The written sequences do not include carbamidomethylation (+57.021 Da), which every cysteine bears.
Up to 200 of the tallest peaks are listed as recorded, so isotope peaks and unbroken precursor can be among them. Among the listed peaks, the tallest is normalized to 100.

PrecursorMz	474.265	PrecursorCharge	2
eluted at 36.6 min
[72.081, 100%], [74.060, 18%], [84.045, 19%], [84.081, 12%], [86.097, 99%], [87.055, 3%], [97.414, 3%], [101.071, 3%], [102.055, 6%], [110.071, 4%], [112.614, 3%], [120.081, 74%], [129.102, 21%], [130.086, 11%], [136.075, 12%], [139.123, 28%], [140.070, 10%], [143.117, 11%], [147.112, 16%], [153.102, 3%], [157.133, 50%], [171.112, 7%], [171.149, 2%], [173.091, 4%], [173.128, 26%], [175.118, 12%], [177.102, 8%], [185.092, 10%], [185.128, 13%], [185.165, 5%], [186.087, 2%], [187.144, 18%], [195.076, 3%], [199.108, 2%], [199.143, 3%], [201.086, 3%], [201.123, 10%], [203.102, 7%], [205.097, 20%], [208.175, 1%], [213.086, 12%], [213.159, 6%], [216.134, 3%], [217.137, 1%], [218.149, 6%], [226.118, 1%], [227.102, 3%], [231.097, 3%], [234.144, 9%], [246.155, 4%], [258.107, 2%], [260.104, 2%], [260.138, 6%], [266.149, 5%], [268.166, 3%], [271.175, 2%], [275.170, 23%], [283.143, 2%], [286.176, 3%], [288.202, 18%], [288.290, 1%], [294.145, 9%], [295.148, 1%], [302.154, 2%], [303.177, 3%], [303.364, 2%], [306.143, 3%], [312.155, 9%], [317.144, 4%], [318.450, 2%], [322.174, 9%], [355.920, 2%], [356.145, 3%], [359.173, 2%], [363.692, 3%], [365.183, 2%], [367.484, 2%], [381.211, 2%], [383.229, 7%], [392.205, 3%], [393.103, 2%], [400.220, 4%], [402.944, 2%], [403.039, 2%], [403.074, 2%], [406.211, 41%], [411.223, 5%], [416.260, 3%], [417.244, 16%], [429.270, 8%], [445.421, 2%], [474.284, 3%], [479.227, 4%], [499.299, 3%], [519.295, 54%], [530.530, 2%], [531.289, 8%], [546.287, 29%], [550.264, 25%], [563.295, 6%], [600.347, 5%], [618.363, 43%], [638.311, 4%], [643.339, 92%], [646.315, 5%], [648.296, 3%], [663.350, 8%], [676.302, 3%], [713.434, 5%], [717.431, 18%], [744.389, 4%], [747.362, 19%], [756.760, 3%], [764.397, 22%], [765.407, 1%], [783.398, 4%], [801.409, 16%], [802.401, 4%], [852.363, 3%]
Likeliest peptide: ETVVIMGAK
Match confidence: confident, 99%
Chemical formula: C41H74N10O13S
Bond coverage: 7 of 8
Source protein: Leukotriene A4 hydrolase (M01 family) (G4M023)
Residues: 165-173
Precursor neutral mass: 946.515 Da
Order not shown by the fragments: E1-T2
Peak identities:
immonium V	72.081
immonium T	74.060
immonium E-H2O	84.045
immonium K-NH3	84.081
immonium L/I	86.097
a1	102.055
y1-H2O	129.102
y1-NH3	130.086
y1	147.112
y2-NH3	201.123
a2	203.102
b2-H2O	213.086
y2	218.149
b2	231.097
int. MGA	260.104
y3	275.170
int. IMG	302.154
b3-H2O	312.155
y4	406.211
b4-H2O	411.223
y5	519.295
y6	618.363
y7	717.431
b8-H2O	783.398
b8	801.409
Probable co-eluting peptide: FGTPEELR/2 at m/z 474.74, with y1 175.118, b2 205.097, y2 288.202, b3 306.143, y3 417.244, y4 546.287, y5 643.339, y6 744.389

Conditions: The sample comes from Schistosoma mansoni. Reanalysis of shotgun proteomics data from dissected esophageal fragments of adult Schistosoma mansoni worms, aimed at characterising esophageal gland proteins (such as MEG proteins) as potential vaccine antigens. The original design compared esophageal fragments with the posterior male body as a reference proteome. Dissected worm fragments were sonicated, denatured with RapiGest, reduced, alkylated and trypsin-digested; 700 ng of peptides per run were separated over a 90 min gradient on a Q Exactive HF in positive mode with Top16 DDA. Sample conditions: material: esophageal fragment of adult worm; time: adult, 45 days after mouse infection. Enzyme used for proteolysis: trypsin. Mass spectrometer: Q Exactive HF.